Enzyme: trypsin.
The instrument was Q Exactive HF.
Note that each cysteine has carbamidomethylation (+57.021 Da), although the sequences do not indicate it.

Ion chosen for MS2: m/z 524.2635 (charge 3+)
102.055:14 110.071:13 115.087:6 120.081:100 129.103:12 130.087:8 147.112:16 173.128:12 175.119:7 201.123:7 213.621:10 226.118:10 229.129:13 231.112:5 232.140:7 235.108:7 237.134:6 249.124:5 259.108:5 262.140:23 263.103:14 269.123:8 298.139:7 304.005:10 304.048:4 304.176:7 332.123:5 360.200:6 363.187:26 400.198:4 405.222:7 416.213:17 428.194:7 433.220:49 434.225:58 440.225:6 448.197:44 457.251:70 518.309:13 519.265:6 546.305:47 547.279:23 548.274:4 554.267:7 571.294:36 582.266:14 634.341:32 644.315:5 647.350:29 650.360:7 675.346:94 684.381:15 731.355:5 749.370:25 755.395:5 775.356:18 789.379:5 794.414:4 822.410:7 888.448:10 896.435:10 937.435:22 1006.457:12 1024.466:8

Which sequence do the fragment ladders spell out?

The precursor has m/z 524.2635 and charge 3+, which gives a neutral mass of 1569.769 Da.

The y-ion series, read from the C-terminus, with a start of 19.018 (water plus a proton):
y1 147.112: +128.094 = K
y2 262.140: +115.028 = D
y3 363.187: +101.047 = T
y4 434.225: +71.038 = A
y6 634.341: +200.116 = a gap consistent with L/I + S, or T + V
y7 749.370: +115.029 = D
y8 896.435: +147.065 = F
Spacing between the final y ion and MH+: 674.34 = an unread stretch

b ions: N-terminus first, starting mass one proton (1.007):
b2 304.176: +303.169 = a gap consistent with F + R
b3 433.220: +129.044 = E
b4 546.305: +113.085 = L/I
b5 675.346: +129.041 = E
b6 822.410: +147.064 = F
b7 937.435: +115.025 = D
b8 1024.466: +87.031 = S

Joining the ladders at b 1024.466 and y 434.225: 113.09 = L/I

Reading, N- to C-terminus: [gap 303.169]ELEFDSLATDK (unresolved stretches are given as masses). L is written for L/I.

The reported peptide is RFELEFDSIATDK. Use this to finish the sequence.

303.169: RF, 303.170 by calculation
Whole peptide: calculated 1569.767 Da, measured 1569.769.

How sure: 99%
Peaks accounted for: {"120.081": "F immonium", "675.346": "b5", "434.225": "y4", "433.220": "b3", "546.305": "b4", "634.341": "y6", "647.350": "a5", "363.187": "y3", "749.370": "y7", "262.140": "y2", "937.435": "b7", "416.213": "y4-H2O", "147.112": "y1", "102.055": "E immonium", "263.103": "int FD", "518.309": "a4", "129.103": "y1-H2O", "173.128": "int SI-CO", "1006.457": "b8-H2O", "896.435": "y8", "1024.466": "b8", "130.087": "y1-NH3", "405.222": "a3", "201.123": "int SI", "235.108": "int FD-CO", "304.176": "b2", "822.410": "b6", "731.355": "y7-H2O", "794.414": "a6"}
Apparently also in the isolation window: FYHVPMILNPQGR (3+, m/z 524.61): y1 175.119, y2 232.140, y3 360.200, b3 448.197, y4 457.251, y5 571.294, b5 644.315, y6 684.381, b6 775.356, b7 888.448